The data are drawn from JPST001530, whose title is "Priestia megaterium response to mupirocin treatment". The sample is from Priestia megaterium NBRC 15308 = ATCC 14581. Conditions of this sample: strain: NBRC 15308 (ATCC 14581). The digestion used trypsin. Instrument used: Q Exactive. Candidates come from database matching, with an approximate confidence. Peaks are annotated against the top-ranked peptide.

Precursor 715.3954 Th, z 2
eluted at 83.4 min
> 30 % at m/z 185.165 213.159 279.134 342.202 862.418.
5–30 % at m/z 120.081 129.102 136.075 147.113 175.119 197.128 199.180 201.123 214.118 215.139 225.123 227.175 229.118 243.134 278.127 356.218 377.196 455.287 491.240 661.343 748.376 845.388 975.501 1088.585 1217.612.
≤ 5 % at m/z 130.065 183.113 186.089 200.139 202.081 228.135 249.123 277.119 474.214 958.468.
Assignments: 175.119 is y1, 185.165 is a2, 199.180 is int LI-28, 200.139 is int IN-28, 201.123 is int VE-28, 202.081 is int NS, 213.159 is b2, 214.118 is int NV, 215.139 is int EL-28, 225.123 is int EL-18, 227.175 is int LI, 228.135 is int IN, 229.118 is int VE, 243.134 is int EL, 278.127 is y2, 342.202 is b3, 356.218 is int ELI, 377.196 is y3, 455.287 is b4, 474.214 is y4-17, 491.240 is y4, 661.343 is y6, 748.376 is y7, 845.388 is y8-17, 862.418 is y8, 958.468 is y9-17, 975.501 is y9, 1088.585 is y10
Putative peptide: LVELINSGLNVCR
Match confidence: confident
PTMs: none | Molecular formula: C61H108N18O19S | Monoisotopic mass: 1428.7759 Da | Intensity explained: 79% | Bonds covered: 10 of 12 | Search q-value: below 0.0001 | Protein match: Pyruvate kinase (pyk, A0A0B6AVB4)